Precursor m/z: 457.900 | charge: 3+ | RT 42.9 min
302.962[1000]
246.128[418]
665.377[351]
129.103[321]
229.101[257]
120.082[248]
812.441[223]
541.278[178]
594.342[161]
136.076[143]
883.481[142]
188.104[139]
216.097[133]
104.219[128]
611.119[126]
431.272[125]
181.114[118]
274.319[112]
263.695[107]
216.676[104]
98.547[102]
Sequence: C[Carbamidomethyl]LNTAFAYQKR
Conf.: 99%
Not ruled out: none in contention
Formula: C60H94N18O17S; Theoretical neutral mass: 1370.6765 Da; Matched intensity: 49%; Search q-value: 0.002; Protein match: Properdin (CFP, P27918); Residues: 57-67; Taxon: Homo sapiens; Specificity: one end was not made by the enzyme; Order taken from the database: C1-T4, Q9-R11
Fragment matches:
| m/z | ion |
|---|---|
| 120.082 | imm F |
| 136.076 | imm Y |
| 188.104 | internal NT-28 |
| 216.097 | internal NT |
| 246.128 | a2 |
| 431.272 | y3 |
| 541.278 | y9-17^2+ |
| 594.342 | y4 |
| 665.377 | y5 |
| 812.441 | y6 |
| 883.481 | y7 |

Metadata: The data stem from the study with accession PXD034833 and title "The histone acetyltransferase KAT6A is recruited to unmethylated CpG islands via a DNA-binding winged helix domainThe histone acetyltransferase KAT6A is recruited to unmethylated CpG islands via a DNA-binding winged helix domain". The sample analysed here came from Homo sapiens. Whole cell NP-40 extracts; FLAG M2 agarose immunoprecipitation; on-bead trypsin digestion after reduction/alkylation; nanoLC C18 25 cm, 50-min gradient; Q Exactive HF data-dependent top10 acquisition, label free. The sample: strain: HEK293; material: cells; extract: FLAG immunoprecipitation. The sample was digested using trypsin. Acquired on Q Exactive HF with HCD.